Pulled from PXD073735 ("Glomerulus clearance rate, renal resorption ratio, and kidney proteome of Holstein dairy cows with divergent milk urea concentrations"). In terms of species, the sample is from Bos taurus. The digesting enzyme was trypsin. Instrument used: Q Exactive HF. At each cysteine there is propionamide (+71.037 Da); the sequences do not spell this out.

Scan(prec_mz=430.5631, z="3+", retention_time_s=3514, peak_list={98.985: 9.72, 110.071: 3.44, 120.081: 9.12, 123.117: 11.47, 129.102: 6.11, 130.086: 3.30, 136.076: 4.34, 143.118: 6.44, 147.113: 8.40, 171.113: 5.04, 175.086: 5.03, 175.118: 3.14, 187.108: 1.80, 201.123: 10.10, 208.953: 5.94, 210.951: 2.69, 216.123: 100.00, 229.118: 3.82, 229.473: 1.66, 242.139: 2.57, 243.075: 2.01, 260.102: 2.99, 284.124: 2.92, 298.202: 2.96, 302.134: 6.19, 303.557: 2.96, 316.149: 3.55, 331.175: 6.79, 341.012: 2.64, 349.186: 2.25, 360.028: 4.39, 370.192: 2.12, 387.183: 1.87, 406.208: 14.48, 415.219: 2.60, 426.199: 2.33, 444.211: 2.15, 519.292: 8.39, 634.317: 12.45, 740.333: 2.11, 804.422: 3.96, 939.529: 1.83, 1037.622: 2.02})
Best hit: VSDLAGLDIGW(+15.99)K, probable, 90%
Molecular formula: C58H92N14O19
Theoretical neutral mass: 1288.6663 Da
Error: +0.9 ppm
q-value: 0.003
Source protein: Peroxisomal bifunctional enzyme (EHHADH, A0AAA9SND8)
Order not fixed by the main ion series: V1-S2, G6-L7
Annotated peaks: 129.102 is y1-H2O | 130.086 is y1-NH3 | 147.113 is y1 | 187.108 is b2 | 284.124 is b3-H2O | 302.134 is b3 | 316.149 is internal SDL | 331.175 is y2-H2O | 349.186 is y2 | 406.208 is y3 | 415.219 is b4 | 519.292 is y4 | 634.317 is y5 | 804.422 is y7